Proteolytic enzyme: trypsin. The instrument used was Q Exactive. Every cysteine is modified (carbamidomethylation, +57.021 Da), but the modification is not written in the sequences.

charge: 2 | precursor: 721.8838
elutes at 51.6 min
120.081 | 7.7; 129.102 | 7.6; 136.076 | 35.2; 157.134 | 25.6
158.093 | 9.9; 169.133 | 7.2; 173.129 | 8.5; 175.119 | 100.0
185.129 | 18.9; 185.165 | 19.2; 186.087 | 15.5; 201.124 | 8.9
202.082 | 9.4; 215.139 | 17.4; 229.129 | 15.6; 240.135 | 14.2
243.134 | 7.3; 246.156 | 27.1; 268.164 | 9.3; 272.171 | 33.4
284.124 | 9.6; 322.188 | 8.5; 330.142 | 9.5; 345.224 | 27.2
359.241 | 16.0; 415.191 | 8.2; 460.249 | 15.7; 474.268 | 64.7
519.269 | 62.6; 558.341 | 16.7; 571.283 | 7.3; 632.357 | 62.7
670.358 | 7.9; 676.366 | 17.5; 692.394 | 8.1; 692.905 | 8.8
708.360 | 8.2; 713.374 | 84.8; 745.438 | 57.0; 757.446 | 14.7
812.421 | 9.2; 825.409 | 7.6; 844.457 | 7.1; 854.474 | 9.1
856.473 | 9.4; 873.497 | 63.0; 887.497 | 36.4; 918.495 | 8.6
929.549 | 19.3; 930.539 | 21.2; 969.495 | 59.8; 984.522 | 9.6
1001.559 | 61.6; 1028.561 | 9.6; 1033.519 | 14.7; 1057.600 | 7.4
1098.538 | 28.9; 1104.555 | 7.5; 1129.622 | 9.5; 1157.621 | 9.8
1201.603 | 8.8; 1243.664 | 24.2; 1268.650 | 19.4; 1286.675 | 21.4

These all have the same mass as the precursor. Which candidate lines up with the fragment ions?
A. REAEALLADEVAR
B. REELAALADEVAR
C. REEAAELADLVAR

REELAALADEVAR (B).

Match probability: 0.99
Peak labels: [(158.09, "y1-NH3"), (175.12, "y1"), (229.13, "y2-NH3"), (246.16, "y2"), (345.22, "y3"), (415.19, "b3"), (474.27, "y4"), (571.28, "y5-H2O"), (670.36, "b6"), (713.37, "precursor-NH3²⁺"), (844.46, "y8"), (854.47, "b8"), (969.50, "b9"), (1028.56, "y10"), (1098.54, "b10"), (1157.62, "y11"), (1268.65, "b12"), (1286.68, "y12")]